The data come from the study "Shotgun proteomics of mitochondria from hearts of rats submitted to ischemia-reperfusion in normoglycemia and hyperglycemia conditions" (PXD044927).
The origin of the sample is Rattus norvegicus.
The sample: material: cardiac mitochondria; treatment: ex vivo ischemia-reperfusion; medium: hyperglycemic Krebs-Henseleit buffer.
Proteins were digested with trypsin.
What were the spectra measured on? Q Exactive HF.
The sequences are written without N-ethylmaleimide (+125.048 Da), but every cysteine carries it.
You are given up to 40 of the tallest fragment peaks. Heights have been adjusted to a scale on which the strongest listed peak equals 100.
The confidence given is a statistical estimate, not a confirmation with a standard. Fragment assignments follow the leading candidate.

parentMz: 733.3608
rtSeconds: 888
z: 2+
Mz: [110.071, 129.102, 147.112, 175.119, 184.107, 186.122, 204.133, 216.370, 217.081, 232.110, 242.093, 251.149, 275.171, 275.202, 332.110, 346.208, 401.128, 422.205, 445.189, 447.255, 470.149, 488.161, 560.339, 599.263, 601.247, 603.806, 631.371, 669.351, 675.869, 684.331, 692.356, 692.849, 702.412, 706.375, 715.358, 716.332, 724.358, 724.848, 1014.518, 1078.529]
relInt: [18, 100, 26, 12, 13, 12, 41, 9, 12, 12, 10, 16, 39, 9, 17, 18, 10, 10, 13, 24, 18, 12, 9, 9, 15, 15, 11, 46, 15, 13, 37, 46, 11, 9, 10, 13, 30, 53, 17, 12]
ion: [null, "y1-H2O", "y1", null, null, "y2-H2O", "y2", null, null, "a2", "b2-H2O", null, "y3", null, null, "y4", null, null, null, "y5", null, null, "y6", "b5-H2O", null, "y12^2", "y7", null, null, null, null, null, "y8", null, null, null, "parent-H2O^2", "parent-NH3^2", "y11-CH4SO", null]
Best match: QMKNDM[+15.9949]AALTAAGK
Probability: 99%
Formula: C59H104N18O21S2
Theoretical neutral mass: 1464.7065 Da
Explained intensity: 53%
Backbone bonds with an ion: 9 of 13
Neutral mass: 1464.707 Da
Stretches of unproven order: Q1-M2, K3-M6